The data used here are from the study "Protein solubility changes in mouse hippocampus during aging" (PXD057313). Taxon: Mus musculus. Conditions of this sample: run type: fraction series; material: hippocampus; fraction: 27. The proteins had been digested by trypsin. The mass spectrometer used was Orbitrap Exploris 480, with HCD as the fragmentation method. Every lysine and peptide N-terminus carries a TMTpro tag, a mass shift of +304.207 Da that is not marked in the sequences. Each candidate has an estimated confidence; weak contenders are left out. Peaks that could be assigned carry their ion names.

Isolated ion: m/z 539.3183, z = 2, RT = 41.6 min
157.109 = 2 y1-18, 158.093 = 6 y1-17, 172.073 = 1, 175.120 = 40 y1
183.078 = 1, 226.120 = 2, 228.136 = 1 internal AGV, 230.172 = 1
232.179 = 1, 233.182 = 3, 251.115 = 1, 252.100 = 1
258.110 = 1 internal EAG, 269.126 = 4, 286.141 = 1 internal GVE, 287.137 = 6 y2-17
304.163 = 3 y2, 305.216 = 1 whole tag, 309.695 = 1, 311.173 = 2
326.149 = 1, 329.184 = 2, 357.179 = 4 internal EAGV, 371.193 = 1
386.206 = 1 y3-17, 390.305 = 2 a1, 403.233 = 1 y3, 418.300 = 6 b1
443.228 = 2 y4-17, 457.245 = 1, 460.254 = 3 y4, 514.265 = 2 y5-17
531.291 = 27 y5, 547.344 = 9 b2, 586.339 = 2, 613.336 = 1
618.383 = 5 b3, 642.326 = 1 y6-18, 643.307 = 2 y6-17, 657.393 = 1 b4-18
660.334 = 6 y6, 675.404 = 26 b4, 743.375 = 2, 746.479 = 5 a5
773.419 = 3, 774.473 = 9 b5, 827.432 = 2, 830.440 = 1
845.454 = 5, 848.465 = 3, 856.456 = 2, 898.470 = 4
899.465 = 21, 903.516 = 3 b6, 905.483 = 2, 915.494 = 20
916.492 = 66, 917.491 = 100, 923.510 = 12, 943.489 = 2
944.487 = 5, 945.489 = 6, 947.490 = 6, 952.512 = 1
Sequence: LEAGVER (confidence 0.99)
Mods: only the fixed ones
Formula: C40[13C]7H81N11[15N]2O15
Theoretical neutral mass: 1076.6151 Da
Mass error: +6.5 ppm
Intensity explained: 38%
Backbone bonds with an ion: 6 of 6
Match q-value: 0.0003
Measured neutral mass: 1076.622 Da
Residues whose order the peaks leave open: none